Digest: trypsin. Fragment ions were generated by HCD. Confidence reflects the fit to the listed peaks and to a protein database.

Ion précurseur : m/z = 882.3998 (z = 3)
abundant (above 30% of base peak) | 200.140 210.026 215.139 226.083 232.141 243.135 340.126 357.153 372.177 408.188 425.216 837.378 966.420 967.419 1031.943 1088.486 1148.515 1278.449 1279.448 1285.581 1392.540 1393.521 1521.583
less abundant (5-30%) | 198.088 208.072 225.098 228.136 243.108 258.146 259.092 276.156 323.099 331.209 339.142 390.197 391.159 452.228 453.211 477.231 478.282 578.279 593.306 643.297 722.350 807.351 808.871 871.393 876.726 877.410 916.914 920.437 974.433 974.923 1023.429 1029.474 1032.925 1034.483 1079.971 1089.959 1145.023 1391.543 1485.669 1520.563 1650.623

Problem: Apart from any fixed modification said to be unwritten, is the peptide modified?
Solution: No reportable modification.

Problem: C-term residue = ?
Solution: Lysine, symbol K.

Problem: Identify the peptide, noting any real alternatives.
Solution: QNNILDDTDMSIHNNLNDTSNEK (0.99)

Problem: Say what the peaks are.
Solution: 225.098 b2-H2O, 226.083 b2-NH3, 243.108 b2, 258.146 y2-H2O, 276.156 y2, 339.142 b3-H2O, 340.126 b3-NH3, 357.153 b3, 390.197 y3, 452.228 b4-H2O, 453.211 b4-NH3, 477.231 y4, 578.279 y5, 643.297 y11²⁺, 807.351 y7, 808.871 y14²⁺, 876.726 prec-NH3³⁺, 916.914 y16²⁺, 920.437 y8, 974.433 y17²⁺, 1023.429 y18-NH3²⁺, 1031.943 y18²⁺, 1034.483 y9, 1079.971 y19-NH3²⁺, 1088.486 y19²⁺, 1145.023 y20²⁺, 1148.515 y10, 1285.581 y11, 1485.669 y13